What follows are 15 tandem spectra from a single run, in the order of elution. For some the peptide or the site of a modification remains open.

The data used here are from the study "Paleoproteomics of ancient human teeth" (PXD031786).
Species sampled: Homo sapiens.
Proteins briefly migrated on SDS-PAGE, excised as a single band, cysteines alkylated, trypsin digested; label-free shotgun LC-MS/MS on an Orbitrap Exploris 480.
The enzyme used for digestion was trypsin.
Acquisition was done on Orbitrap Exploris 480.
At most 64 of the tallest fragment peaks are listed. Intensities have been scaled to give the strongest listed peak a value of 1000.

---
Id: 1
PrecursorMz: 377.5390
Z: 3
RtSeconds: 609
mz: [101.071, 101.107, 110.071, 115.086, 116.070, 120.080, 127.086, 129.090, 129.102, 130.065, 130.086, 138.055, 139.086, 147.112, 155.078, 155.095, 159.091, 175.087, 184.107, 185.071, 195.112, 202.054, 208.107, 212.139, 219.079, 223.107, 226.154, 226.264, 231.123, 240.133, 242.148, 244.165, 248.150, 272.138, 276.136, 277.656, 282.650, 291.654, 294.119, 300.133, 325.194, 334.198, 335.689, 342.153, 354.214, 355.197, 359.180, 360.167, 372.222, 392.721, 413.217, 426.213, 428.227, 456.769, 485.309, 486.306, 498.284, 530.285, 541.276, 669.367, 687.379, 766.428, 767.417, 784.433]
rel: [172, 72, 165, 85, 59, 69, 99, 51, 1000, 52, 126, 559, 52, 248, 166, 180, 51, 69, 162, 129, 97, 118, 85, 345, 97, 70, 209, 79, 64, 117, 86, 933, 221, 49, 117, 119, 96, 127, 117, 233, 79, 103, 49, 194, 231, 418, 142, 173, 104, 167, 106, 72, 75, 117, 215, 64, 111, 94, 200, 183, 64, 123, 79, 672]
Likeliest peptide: AM(ox)KPW(ox)IQPK - 70%
Measured neutral mass: 1129.595 Da
Annotated peaks: 129.102 y1-H2O, 244.165 y2, 784.433 y6, 355.197 y3-NH3, 147.112 y1, 354.214 y3-H2O, 485.309 y4, 226.154 y2-H2O, 541.276 int. PW(ox)IQ, 101.071 immonium Q, 392.721 y6²⁺, 130.086 y1-NH3, 456.769 y7²⁺, 498.284 y8-CH4SO²⁺, 413.217 int. PW(ox)I, 372.222 y3, 219.079 b2, 530.285 y8²⁺, 428.227 int. KPW(ox), 426.213 b4-H2O, 101.107 immonium K, 687.379 y5, 159.091 immonium W

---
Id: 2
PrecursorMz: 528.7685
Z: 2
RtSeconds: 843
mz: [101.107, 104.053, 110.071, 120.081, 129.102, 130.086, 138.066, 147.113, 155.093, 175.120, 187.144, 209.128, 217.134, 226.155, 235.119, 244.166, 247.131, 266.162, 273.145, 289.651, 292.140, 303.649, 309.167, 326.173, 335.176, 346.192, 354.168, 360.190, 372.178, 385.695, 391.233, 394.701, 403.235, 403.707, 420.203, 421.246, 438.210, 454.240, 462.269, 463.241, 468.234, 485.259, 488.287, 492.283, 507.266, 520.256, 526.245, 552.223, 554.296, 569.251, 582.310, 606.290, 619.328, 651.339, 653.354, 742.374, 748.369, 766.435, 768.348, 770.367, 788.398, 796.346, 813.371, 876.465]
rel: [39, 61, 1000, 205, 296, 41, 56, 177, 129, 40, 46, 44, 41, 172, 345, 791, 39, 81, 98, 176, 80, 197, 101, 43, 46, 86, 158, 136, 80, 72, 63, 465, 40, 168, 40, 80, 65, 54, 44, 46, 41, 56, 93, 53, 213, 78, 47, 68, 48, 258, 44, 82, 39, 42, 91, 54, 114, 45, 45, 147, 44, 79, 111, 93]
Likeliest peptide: HK(carb)EMPFPK - 80%
Measured neutral mass: 1055.522 Da
Annotated peaks: 110.071 immonium H, 244.166 y2, 129.102 y1-H2O, 569.251 b4, 120.081 immonium F, 147.113 y1, 226.155 y2-H2O, 748.369 y6, 813.371 b6, 309.167 b2, 488.287 y4, 292.140 b2-NH3, 796.346 b6-NH3, 520.256 precursor-NH3²⁺, 552.223 b4-NH3, 438.210 b3, 391.233 y3, 104.053 immonium M, 130.086 y1-NH3, 420.203 b3-H2O, 101.107 immonium K, 619.328 y5

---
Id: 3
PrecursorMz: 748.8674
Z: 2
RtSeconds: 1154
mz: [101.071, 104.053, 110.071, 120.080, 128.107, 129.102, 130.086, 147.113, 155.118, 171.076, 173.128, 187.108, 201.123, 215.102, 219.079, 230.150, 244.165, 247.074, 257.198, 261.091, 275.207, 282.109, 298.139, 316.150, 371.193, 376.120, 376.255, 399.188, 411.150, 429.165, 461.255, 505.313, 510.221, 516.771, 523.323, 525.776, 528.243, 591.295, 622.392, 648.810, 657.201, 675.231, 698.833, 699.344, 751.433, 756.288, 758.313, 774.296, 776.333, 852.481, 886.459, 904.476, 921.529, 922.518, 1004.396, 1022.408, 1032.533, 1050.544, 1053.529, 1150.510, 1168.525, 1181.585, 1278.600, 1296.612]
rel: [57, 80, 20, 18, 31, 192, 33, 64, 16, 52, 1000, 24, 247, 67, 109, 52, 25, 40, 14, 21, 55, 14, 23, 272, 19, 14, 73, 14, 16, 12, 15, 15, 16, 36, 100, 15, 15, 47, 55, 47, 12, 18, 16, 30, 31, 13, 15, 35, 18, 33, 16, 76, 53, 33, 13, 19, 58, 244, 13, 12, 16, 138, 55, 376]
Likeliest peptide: TVDMES(-h2o)TEVFTKK - 85%
PTMs: dehydration on S6 | Molecular formula: C65H105N15O23S | Cleavages seen: 11 of 12 | Protein match: Alpha-S2-casein (CSN1S2, P02663) | Measured neutral mass: 1495.720 Da
Annotated peaks: 173.128 a2, 1296.612 y11, 316.150 b3, 201.123 b2, 1050.544 y9, 129.102 y1-H2O, 1181.585 y10, 219.079 int. DM-CO, 523.323 y4, 104.053 immonium M, 904.476 y8-NH3, 376.255 y3, 215.102 int. VD, 147.113 y1, 1032.533 y9-H2O, 1278.600 y11-H2O, 275.207 y2, 622.392 y5, 171.076 int. S(-h2o)T, 230.150 int. TK, 591.295 y10²⁺, 648.810 y11²⁺, 247.074 int. DM, 516.771 y9-H2O²⁺, 852.481 y7, 130.086 y1-NH3, 751.433 y6, 187.108 int. VD-CO, 298.139 b3-H2O, 261.091 int. ME, 120.080 immonium F, 525.776 y9²⁺, 505.313 y4-H2O, 461.255 y8²⁺, 399.188 int. S(-h2o)TEV, 257.198 y2-H2O, 376.120 int. DME

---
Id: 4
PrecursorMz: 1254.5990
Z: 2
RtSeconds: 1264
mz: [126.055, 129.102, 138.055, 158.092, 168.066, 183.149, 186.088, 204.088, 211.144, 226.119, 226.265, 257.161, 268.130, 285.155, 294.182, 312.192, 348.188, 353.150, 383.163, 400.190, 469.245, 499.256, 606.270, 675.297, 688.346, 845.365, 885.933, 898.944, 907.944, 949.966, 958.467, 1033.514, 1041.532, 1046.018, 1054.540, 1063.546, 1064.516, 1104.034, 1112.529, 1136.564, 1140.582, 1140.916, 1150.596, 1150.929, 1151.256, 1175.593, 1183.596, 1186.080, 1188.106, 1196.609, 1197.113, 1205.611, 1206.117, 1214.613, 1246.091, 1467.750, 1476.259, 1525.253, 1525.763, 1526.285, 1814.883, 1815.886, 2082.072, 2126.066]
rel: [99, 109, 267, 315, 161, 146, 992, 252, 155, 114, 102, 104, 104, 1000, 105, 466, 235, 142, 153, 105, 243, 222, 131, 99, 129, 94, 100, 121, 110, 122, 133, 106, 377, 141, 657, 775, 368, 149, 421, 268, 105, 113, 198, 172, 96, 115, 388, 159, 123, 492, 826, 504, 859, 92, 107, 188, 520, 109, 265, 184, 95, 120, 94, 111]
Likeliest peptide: NAVPITPTLNREQLSTS(ph)EENSK - 50% or NAVPITPTLNREQLS(ph)TSEENSK - 20% or NAVPITPTLNREQLST(ph)SEENSK - 10% or NAVPITPT(ph)LNREQLSTSEENSK - 5%
Protein match: Alpha-S2-casein (CSN1S2, P02663) | Measured neutral mass: 2507.183 Da
Annotated peaks (top candidate): 285.155 b3, 186.088 b2, 1206.117 precursor-H3PO4²⁺ 13C, 1063.546 y19-H3PO4²⁺, 1205.611 precursor-H3PO4²⁺, 312.192 int. PIT, 1112.529 y19²⁺, 158.092 a2, 348.188 y3, 958.467 y17-H3PO4²⁺, 606.270 y5, 1815.886 y16-H3PO4 13C, 2126.066 y19-H3PO4, 907.944 y16-H3PO4²⁺, 129.102 y1-H2O, 1246.091 precursor-NH3²⁺, 294.182 int. PIT-H2O, 257.161 a3, 268.130 b3-NH3, 675.297 y6-H3PO4, 1814.883 y16-H3PO4

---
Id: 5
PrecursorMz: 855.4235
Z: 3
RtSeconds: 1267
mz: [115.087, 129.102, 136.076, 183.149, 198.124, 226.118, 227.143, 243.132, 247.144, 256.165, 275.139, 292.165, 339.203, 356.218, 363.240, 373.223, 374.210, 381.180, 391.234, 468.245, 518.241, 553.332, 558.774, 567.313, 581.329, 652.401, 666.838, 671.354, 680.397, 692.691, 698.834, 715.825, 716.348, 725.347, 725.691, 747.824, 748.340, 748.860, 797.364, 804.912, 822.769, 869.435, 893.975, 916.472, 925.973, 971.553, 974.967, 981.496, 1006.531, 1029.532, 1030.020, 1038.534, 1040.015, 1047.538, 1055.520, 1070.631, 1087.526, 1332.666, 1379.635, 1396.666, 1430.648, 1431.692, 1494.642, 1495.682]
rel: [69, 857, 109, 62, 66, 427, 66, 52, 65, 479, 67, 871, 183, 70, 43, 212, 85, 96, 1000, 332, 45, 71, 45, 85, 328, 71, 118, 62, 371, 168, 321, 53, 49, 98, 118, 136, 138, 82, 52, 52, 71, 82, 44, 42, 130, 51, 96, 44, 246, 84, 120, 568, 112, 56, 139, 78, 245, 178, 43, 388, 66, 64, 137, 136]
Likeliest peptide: YKVPQLEIVPNS(ph)AEERLHSM(ox)K - 95%
PTMs: phosphorylation on S12 and oxidation on M20 | Molecular formula: C109H179N30O37PS | Cleavages seen: 9 of 20 | Protein match: Alpha-S1-casein (CSN1S1, P02662) | Measured neutral mass: 2563.249 Da
Annotated peaks: 391.234 b3, 292.165 b2, 129.102 y1-H2O, 1038.534 y18-H3PO4²⁺, 226.118 int. PQ, 1396.666 y12-H3PO4, 680.397 int. PQLEIV, 468.245 int. PQLE, 581.329 int. PQLEI, 698.834 y12-H3PO4²⁺, 1087.526 y18²⁺, 373.223 b3-H2O, 339.203 int. PQL, 1055.520 y18-CH4SO²⁺, 1494.642 y12, 747.824 y12²⁺, 925.973 y16-H3PO4²⁺, 136.076 immonium Y, 725.347 y18³⁺, 381.180 y3, 974.967 y16²⁺, 374.210 b3-NH3, 869.435 y15-H3PO4²⁺, 1070.631 b9, 822.769 precursor-H3PO4³⁺, 356.218 b6-H2O²⁺, 275.139 b2-NH3, 1430.648 y12-CH4SO, 198.124 int. PQ-CO, 1431.692 b12-NH3, 715.825 y12-CH4SO²⁺, 797.364 y13²⁺, 243.132 int. LE, 804.912 y14-H3PO4²⁺, 971.553 b8, 716.348 b12-NH3²⁺, 558.774 y9²⁺, 518.241 y4, 363.240 a3, 916.472 y7

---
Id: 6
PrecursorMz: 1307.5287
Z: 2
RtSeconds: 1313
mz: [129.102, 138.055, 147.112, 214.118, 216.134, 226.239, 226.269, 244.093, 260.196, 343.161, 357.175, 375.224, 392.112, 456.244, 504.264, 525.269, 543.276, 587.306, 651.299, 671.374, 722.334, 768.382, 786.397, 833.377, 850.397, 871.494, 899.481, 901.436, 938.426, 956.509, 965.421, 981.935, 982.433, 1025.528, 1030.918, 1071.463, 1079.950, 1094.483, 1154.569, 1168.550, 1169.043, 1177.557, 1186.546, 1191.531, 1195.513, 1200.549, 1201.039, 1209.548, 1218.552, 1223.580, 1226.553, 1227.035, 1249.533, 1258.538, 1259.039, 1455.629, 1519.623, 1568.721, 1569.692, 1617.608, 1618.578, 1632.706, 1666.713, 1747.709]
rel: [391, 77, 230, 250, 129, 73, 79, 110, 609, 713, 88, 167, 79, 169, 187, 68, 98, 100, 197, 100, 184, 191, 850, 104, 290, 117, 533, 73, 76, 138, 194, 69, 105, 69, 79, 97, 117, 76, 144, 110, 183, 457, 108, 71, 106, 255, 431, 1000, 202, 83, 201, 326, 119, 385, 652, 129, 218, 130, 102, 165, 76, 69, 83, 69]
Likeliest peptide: VNELSKDIGS(ph)ES(ph)TEDQAM(ox)EDIK - 90%
PTMs: phosphorylation on S10, phosphorylation on S12 and oxidation on M18 | Molecular formula: C99H166N26O50P2S | Cleavages seen: 17 of 21 | Protein match: Alpha-S1-casein (CSN1S1, P02662) | Measured neutral mass: 2613.043 Da
Annotated peaks: 786.397 b7, 343.161 b3, 1259.039 precursor-H3PO4²⁺ 13C, 260.196 y2, 899.481 b8, 129.102 y1-H2O, 1258.538 precursor-H3PO4²⁺, 850.397 y7, 214.118 b2, 147.112 y1, 651.299 y5, 965.421 y8, 768.382 b7-H2O, 504.264 y4, 722.334 y6, 456.244 b4, 375.224 y3, 1617.608 y14-H3PO4, 1154.569 b11-H3PO4, 956.509 b9, 216.134 int. SK, 244.093 int. NE, 1195.513 y10, 833.377 y7-NH3, 587.306 y5-CH4SO, 671.374 b6, 543.276 b5, 357.175 int. NEL, 392.112 int. M(ox)ED, 1030.918 y18-H3PO4²⁺, 1025.528 b10-H3PO4, 525.269 b5-H2O

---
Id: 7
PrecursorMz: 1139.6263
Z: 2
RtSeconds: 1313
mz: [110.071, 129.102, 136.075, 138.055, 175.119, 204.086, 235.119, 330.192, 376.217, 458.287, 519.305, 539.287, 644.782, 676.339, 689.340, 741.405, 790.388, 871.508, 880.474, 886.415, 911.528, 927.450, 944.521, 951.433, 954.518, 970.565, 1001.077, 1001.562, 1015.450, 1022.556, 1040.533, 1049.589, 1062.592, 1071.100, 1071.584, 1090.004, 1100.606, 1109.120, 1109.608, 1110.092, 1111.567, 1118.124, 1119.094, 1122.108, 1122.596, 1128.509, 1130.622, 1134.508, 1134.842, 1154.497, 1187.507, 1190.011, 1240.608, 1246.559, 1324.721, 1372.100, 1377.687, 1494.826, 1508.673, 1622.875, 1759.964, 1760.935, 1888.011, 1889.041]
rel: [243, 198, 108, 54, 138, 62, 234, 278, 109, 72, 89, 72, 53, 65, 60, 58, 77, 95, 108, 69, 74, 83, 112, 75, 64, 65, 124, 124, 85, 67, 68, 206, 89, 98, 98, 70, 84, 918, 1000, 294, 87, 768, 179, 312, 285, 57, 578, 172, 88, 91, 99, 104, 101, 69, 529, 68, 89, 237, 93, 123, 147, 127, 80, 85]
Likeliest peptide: no reliable match
Measured neutral mass: 2277.238 Da

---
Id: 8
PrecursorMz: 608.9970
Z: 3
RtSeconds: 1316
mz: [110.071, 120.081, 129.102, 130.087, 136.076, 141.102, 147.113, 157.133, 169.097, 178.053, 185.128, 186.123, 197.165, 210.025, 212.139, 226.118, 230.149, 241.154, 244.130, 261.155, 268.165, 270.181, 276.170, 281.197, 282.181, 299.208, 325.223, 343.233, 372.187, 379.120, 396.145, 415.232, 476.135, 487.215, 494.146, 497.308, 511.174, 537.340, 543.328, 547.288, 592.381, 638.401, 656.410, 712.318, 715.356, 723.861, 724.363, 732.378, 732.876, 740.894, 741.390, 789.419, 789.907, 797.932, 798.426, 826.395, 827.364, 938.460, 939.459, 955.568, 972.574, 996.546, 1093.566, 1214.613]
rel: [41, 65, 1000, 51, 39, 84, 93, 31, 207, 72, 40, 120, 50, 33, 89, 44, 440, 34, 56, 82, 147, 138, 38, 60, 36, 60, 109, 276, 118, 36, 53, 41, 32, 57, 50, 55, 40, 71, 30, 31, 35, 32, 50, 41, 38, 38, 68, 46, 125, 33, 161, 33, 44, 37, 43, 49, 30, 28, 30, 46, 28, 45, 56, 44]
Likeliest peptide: TKIPAVFKIDALNENK + an aluminium ion in place of three protons (+23.958 Da) (site open) - 40%
Measured neutral mass: 1823.969 Da
Annotated peaks: 129.102 y1-H2O, 230.149 b2, 343.233 b3, 268.165 int. PAV, 732.876 y13-H2O²⁺, 325.223 b3-H2O, 147.113 y1, 212.139 b2-H2O, 261.155 y2, 120.081 immonium F, 244.130 y2-NH3, 396.145 y3-H2O, 130.087 y1-NH3, 656.410 int. PAVFKI, 789.907 y14-NH3²⁺, 798.426 y14²⁺, 415.232 int. PAVF, 712.318 y6, 511.174 y4-NH3, 282.181 int. IPA, 592.381 b6-H2O, 789.419 y14-H2O²⁺, 543.328 int. PAVFK

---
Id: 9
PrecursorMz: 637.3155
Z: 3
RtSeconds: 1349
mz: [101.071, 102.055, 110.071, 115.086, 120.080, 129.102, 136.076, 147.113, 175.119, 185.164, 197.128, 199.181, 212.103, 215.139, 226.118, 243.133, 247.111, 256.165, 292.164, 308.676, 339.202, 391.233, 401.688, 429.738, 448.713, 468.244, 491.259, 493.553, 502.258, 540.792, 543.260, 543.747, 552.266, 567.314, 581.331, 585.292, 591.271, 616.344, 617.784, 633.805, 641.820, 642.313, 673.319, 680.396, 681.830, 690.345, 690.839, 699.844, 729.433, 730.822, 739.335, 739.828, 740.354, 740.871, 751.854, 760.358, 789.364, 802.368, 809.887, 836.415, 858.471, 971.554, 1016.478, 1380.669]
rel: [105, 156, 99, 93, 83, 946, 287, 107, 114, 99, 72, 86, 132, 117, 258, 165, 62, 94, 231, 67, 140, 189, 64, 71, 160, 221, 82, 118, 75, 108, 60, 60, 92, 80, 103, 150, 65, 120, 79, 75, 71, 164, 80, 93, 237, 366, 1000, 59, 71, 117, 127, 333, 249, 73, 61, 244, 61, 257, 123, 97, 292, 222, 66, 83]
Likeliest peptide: no confident match
Measured neutral mass: 1908.925 Da

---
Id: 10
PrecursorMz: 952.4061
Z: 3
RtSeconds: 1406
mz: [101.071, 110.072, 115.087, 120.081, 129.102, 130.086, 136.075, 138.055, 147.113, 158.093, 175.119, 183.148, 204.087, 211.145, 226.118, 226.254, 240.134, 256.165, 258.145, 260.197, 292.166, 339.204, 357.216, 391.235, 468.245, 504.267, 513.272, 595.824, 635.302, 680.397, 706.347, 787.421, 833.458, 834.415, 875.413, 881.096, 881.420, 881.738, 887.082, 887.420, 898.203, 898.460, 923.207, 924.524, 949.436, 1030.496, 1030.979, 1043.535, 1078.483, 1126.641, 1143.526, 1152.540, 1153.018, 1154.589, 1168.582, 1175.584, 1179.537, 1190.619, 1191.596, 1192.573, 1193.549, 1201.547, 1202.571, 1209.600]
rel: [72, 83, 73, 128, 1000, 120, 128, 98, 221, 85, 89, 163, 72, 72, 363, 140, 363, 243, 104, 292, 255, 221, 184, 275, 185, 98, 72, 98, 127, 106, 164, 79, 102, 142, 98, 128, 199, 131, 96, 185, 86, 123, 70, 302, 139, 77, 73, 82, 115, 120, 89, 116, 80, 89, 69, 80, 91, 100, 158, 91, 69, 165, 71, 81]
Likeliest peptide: EKVNELSKDIGS(ph)ES(ph)TEDQAMEDIK - 45% or EKVNELS(ph)KDIGS(ph)ESTEDQAMEDIK - 20% or EKVNELS(ph)KDIGSES(ph)TEDQAMEDIK - 15% or EKVNELSKDIGSES(ph)T(ph)EDQAMEDIK - 5%
Protein match: Alpha-S1-casein (CSN1S1, P02662) | Measured neutral mass: 2854.196 Da
Annotated peaks (top candidate): 129.102 y1-H2O, 240.134 b2-H2O, 260.197 y2, 147.113 y1, 339.204 b3-H2O, 357.216 b3, 706.347 y6, 834.415 y7, 949.436 y8, 635.302 y5, 130.086 y1-NH3, 1078.483 y9, 258.145 b2, 504.267 y4, 1179.537 y10, 1043.535 b9, 513.272 b9-H2O²⁺, 101.071 immonium Q

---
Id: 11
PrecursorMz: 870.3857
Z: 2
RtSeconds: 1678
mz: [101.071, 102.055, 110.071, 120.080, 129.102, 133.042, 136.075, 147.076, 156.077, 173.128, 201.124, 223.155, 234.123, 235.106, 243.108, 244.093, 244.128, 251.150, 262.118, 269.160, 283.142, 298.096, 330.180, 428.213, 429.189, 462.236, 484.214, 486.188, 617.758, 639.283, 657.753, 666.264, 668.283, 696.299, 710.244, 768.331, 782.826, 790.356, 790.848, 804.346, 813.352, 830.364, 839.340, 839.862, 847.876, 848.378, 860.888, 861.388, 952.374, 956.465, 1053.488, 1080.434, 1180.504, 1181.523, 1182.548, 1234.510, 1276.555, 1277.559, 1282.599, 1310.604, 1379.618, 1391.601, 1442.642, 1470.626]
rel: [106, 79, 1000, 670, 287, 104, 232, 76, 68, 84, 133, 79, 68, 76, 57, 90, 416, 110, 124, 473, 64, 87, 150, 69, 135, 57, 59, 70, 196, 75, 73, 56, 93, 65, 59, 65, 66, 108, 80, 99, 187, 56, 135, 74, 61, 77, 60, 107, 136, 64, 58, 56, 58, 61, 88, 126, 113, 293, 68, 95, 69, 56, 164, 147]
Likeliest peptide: LSFNPTQLEEQC(cam)HI plus an aluminium ion in place of three protons (+23.958 Da), site not determined - 90%
Protein match: Beta-lactoglobulin (LGB, P02754) | Measured neutral mass: 1738.757 Da
Annotated peaks: 110.071 immonium H, 120.080 immonium F, 269.160 y2, 330.180 b3-H2O, 952.374 y7, 429.189 y3, 201.124 b2, 251.150 y2-H2O, 861.388 precursor-H2O²⁺, 101.071 immonium Q, 133.042 immonium C(cam), 173.128 a2, 102.055 immonium E, 710.244 y5, 462.236 b4, 1080.434 y8

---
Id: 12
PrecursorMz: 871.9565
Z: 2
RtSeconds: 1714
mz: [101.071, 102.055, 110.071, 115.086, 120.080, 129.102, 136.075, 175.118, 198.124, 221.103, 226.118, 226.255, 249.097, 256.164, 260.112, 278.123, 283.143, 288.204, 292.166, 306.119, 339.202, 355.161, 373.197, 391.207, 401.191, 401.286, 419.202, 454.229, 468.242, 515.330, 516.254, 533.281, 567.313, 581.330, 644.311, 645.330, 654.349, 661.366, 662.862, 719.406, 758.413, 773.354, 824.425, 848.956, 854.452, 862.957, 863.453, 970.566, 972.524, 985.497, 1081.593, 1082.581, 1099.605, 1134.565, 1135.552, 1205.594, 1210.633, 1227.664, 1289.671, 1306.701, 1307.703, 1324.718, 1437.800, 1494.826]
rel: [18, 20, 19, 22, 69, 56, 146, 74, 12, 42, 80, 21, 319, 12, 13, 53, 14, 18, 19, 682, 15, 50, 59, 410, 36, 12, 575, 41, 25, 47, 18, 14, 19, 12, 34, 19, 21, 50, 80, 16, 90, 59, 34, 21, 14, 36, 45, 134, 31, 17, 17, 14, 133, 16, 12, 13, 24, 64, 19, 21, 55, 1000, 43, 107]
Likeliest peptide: HQ(-nh3)GLPQEVLNENLLR - 40%
Measured neutral mass: 1741.898 Da
Annotated peaks: 1324.718 y11, 306.119 b3, 419.202 b4, 391.207 a4, 249.097 b2, 970.566 y8, 1099.605 y9, 1494.826 y13, 758.413 y6, 662.862 y11²⁺, 226.118 int. PQ, 175.118 y1, 1227.664 y10, 773.354 b7, 1307.703 y11-NH3, 278.123 a3, 355.161 int. PQE, 515.330 y4, 863.453 precursor-NH3²⁺, 1437.800 y12, 221.103 a2, 454.229 int. PQEV, 401.191 b4-H2O, 862.957 precursor-H2O²⁺, 644.311 b6, 468.242 int. LPQE, 1210.633 y10-NH3, 654.349 y11-NH3²⁺, 1306.701 y11-H2O, 102.055 immonium E, 110.071 immonium H, 567.313 int. PQEVL, 516.254 b5, 288.204 y2, 101.071 immonium Q, 1081.593 y9-H2O, 719.406 y12²⁺, 339.202 int. LPQ, 1082.581 y9-NH3, 198.124 int. PQ-CO, 401.286 y3

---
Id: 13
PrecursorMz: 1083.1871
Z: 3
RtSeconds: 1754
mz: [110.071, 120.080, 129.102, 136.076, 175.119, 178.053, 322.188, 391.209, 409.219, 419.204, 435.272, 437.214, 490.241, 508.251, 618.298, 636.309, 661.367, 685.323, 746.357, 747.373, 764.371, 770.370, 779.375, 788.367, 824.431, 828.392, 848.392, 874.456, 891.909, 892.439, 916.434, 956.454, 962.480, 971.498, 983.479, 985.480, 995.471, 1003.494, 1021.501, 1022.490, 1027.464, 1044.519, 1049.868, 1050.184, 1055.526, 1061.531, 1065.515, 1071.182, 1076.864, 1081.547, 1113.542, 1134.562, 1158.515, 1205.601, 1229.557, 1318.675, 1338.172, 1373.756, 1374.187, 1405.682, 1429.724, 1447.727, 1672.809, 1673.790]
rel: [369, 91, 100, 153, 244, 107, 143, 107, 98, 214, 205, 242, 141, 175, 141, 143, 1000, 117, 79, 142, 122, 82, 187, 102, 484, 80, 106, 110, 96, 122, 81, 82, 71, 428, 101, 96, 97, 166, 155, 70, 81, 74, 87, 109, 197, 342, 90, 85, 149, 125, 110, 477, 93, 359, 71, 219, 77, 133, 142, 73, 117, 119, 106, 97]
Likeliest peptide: not identified
Measured neutral mass: 3246.539 Da

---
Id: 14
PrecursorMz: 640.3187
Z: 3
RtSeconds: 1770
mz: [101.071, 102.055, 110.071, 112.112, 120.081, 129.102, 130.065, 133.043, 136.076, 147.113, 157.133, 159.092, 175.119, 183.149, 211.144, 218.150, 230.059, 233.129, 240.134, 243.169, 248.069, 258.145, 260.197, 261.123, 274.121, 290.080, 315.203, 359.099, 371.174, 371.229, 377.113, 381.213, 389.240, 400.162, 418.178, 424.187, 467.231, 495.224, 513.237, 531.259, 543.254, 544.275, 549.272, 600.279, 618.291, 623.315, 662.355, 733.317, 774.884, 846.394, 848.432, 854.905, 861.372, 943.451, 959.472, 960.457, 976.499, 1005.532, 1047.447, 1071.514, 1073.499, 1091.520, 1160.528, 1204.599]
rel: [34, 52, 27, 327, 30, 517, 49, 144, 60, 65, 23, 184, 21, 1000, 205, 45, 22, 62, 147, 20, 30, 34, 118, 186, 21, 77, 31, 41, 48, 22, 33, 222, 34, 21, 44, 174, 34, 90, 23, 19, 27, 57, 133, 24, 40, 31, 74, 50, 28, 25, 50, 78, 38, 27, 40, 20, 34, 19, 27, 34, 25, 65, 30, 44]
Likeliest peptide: (+26)-ALC(cam)SEKLDQWLC(cam)EKL - 85%
PTMs: an acetaldehyde adduct on the N-terminus, carbamidomethylation on C3 and carbamidomethylation on C12 | Cleavages seen: 10 of 14 | Protein match: Alpha-lactalbumin (LALBA, P00711) | Measured neutral mass: 1917.934 Da
Annotated peaks: 183.149 a2, 211.144 b2, 159.092 immonium W, 240.134 int. EK-H2O, 133.043 immonium C(cam), 549.272 y4, 260.197 y2, 854.905 y13²⁺, 290.080 int. C(cam)E, 662.355 y5, 1091.520 y8, 102.055 immonium E, 848.432 y6, 371.174 b3, 1204.599 y9, 418.178 int. C(cam)EK, 359.099 int. C(cam)SE-H2O, 959.472 y7-NH3, 976.499 y7, 1071.514 b9, 101.071 immonium Q, 389.240 y3, 258.145 int. EK, 377.113 int. C(cam)SE, 248.069 int. C(cam)S, 774.884 y12²⁺, 543.254 int. LDQW, 943.451 b8, 846.394 y13-NH3²⁺, 1073.499 y8-H2O, 371.229 y3-H2O, 230.059 int. C(cam)S-H2O, 400.162 int. C(cam)EK-H2O, 274.121 int. LC(cam), 243.169 y2-NH3, 531.259 y4-H2O

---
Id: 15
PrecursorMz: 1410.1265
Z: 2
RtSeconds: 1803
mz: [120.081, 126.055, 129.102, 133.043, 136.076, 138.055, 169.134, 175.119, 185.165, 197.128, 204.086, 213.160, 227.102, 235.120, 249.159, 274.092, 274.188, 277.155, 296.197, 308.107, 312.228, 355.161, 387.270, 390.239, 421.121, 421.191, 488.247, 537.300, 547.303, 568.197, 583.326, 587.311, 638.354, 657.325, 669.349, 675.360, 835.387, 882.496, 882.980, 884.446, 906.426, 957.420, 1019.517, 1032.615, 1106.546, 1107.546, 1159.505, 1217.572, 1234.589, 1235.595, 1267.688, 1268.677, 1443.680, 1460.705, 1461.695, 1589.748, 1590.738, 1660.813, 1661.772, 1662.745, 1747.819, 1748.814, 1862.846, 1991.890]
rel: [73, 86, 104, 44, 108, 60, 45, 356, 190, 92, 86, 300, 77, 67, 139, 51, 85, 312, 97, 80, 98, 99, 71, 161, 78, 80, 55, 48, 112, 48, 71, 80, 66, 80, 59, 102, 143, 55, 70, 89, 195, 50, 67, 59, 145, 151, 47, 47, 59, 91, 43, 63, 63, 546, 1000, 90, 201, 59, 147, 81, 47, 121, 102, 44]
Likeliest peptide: YLLFC(cam)MENSAEPEQ(deam)SLAC(cam)QC(cam)LVR - 85% or YLLFC(cam)MEN(deam)SAEPEQSLAC(cam)QC(cam)LVR - 5%
PTMs: carbamidomethylation on C5, deamidation on Q14, carbamidomethylation on C18 and carbamidomethylation on C20 | Molecular formula: C119H187N31O40S4 | Cleavages seen: 19 of 22 | Protein match: Beta-lactoglobulin (LGB, P02754) | Measured neutral mass: 2818.238 Da
Annotated peaks (top candidate): 1461.695 y12, 175.119 y1, 277.155 b2, 213.160 int. LV, 1590.738 y13, 906.426 y7, 185.165 int. LV-CO, 390.239 b3, 1107.546 y9 13C, 1661.772 y14, 1106.546 y9, 835.387 y6, 249.159 a2, 1748.814 y15, 547.303 y4, 136.076 immonium Y, 1862.846 y16, 675.360 y5, 1235.595 y10, 274.188 y2, 421.191 int. LFC(cam), 308.107 int. FC(cam), 421.121 int. C(cam)ME, 227.102 int. EP, 120.081 immonium F, 387.270 y3, 1019.517 y8, 1443.680 y12-H2O, 957.420 b7, 537.300 b4, 1217.572 y10-H2O, 133.043 immonium C(cam), 1991.890 y17